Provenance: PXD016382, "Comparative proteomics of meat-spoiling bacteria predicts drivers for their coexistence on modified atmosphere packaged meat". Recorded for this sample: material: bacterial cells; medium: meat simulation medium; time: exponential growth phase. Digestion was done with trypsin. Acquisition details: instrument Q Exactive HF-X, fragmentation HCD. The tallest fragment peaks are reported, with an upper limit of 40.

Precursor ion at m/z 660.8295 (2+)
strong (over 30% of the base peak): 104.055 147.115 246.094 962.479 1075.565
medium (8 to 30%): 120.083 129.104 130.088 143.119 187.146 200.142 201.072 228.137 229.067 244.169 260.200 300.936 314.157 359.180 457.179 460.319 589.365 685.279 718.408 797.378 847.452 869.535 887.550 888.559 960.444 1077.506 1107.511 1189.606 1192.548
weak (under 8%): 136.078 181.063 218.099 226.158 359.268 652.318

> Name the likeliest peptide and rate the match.
MNLDEEETVIK - firm

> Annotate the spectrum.
104.055 is Imm-M; 129.104 is y1-18; 130.088 is y1-17; 147.115 is y1; 200.142 is int. NL-28; 218.099 is a2; 228.137 is int. NL; 229.067 is b2-17; 246.094 is b2; 260.200 is y2; 359.180 is b3; 359.268 is y3; 457.179 is b4-17; 460.319 is y4; 589.365 is y5; 652.318 is prec-17^2; 718.408 is y6; 847.452 is y7; 962.479 is y8; 1075.565 is y9; 1189.606 is y10